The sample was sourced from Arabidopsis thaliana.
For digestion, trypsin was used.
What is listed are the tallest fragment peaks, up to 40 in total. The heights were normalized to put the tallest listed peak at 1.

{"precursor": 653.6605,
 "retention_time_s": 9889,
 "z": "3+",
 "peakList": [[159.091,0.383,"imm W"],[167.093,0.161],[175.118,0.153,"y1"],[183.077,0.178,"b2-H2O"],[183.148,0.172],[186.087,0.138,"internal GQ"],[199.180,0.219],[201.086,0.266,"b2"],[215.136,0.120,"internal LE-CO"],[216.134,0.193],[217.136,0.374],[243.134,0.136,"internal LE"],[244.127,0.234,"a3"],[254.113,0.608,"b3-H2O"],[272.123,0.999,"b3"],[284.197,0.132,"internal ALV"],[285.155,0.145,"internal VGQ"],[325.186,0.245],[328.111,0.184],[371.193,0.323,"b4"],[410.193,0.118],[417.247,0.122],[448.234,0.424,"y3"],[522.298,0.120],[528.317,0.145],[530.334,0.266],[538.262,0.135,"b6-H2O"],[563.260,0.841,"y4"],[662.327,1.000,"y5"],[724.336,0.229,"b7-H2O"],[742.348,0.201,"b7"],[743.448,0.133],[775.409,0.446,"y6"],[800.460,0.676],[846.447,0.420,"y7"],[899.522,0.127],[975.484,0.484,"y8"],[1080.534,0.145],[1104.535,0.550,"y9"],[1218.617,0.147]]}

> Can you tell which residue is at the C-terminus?
It is arginine (R).

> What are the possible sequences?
{"(ac)-GTAVGQWLEEALVDLC(cam)R": 0.99}
Apparently also in the isolation window: MILAVLFANSVGNVLIER/3 at m/z 653.71, with y3 417.247, b5 528.317, y7 800.460, y8 899.522